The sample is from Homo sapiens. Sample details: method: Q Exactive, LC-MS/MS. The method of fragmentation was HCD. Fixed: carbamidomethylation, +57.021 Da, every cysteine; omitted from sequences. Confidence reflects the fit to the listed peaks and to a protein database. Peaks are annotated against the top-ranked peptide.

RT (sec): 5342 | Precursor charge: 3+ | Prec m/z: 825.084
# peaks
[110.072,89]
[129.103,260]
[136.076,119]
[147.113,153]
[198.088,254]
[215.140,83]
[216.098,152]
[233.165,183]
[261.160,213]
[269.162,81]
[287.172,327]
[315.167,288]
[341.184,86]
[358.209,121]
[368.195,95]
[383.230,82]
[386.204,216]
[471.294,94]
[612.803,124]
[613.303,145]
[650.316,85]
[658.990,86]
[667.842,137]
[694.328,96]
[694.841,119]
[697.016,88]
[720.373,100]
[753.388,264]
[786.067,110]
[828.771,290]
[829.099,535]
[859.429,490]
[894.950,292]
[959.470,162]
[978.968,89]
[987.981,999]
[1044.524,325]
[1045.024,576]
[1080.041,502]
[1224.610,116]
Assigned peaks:
110.072: H immonium
129.103: y1-H2O
136.076: Y immonium
147.113: y1
198.088: b3-H2O
216.098: b3
287.172: a4
315.167: b4
358.209: a5
368.195: b5-H2O
386.204: b5
753.388: y13++
859.429: y15++
894.950: y16++
959.470: y17++
978.968: y18-H2O++
987.981: y18++
1044.524: y19++
1045.024: y19++ 13C
1080.041: y20++
Proposed peptides: {"ASGVALGEAPDHSYESLRVTSAQK": "90%"}
Elemental formula: C105H169N31O38; Backbone bonds with an ion: 9 of 23; Protein's organism: Homo sapiens; Precursor neutral mass: 2472.230 Da